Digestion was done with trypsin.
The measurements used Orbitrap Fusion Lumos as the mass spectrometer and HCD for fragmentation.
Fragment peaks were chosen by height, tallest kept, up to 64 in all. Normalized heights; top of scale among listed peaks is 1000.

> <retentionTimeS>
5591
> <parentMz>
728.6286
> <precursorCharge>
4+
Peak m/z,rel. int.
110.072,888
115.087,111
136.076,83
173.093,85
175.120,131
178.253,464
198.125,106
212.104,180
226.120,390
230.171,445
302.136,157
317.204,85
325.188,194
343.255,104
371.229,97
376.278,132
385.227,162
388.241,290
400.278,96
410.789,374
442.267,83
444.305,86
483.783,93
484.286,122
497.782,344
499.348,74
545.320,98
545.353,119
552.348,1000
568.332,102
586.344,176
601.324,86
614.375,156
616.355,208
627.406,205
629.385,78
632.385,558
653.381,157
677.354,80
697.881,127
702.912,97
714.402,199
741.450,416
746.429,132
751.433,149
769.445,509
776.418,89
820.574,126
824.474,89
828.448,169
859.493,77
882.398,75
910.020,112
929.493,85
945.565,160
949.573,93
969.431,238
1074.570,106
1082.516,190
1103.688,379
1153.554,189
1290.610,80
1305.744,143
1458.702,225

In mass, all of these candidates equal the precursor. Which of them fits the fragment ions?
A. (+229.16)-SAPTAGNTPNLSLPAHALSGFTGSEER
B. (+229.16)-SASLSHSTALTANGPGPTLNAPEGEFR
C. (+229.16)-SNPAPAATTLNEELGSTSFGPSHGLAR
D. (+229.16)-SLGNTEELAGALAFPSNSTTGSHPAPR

(A)
b and y ions matched to peaks: 13 for A, 4 for B, 2 for C and 2 for D.

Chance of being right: 99%
Peak identities: 110.072 H immonium; 175.120 y1; 230.171 whole tag; 317.204 b1; 325.188 internal PNL; 388.241 b2; 568.332 b4-H2O; 586.344 b4; 714.402 b6; 828.448 b7; 882.398 y8; 929.493 b8; 969.431 y9; 1082.516 y10; 1153.554 y11; 1290.610 y12; 1458.702 y14